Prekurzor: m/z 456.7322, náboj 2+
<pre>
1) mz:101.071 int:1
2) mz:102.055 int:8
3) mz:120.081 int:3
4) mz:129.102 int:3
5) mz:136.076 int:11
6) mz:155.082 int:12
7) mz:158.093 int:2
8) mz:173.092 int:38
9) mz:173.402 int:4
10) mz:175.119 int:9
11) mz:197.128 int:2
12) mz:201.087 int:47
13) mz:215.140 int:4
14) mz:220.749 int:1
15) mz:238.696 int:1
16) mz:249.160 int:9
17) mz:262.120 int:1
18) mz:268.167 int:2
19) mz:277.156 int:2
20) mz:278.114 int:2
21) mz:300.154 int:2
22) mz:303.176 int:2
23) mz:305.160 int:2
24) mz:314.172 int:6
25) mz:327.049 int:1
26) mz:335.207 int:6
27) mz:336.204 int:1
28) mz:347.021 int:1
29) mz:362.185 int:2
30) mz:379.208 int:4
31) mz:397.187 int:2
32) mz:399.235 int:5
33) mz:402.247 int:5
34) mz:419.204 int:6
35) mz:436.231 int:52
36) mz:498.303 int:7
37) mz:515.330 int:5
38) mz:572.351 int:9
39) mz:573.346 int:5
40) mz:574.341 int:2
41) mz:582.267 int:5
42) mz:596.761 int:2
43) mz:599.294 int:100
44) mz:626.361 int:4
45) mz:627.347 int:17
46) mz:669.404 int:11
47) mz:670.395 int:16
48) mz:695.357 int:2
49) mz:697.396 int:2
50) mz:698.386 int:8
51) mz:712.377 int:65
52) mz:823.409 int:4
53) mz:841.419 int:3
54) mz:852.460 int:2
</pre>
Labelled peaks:
175.119	y1 +R
379.208	y3 +GF
436.231	y4 +G
599.294	y5 +Y
300.154	y5^2
712.377	y6 +I
841.419	y7 +E
201.087	b2 +AE
314.172	b3 +I
158.093	y1-NH3
305.160	y2-NH3
362.185	y3-NH3
419.204	y4-NH3
582.267	y5-NH3
695.357	y6-NH3
823.409	y7-H2O
173.092	a2
249.160	int(IY-CO)
262.120	int(GGF)
277.156	int(IY)
278.114	int(YGG)
102.055	imm E
120.081	imm F
136.076	imm Y
Peptide: AEIYGGFR 0.99
Modified residues: none
Chemical formula: C42H61N11O12
Bonds covered: 6 of 7
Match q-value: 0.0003
Protein match: Glycine--tRNA ligase (glyQS, A0A0D8FUN0)
Position in protein: 24-31
Protein's organism: Ferrimicrobium acidiphilum
Termini: one end was not made by the enzyme
Order taken from the database: G6-F7

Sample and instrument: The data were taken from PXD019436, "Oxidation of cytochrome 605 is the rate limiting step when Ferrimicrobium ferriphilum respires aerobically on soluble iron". Sample origin: Ferrimicrobium acidiphilum DSM 19497. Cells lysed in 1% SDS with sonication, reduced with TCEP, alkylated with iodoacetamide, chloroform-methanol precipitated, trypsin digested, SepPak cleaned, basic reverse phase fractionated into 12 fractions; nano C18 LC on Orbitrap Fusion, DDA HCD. Digest: trypsin. How were the spectra acquired? On Orbitrap Fusion, using HCD.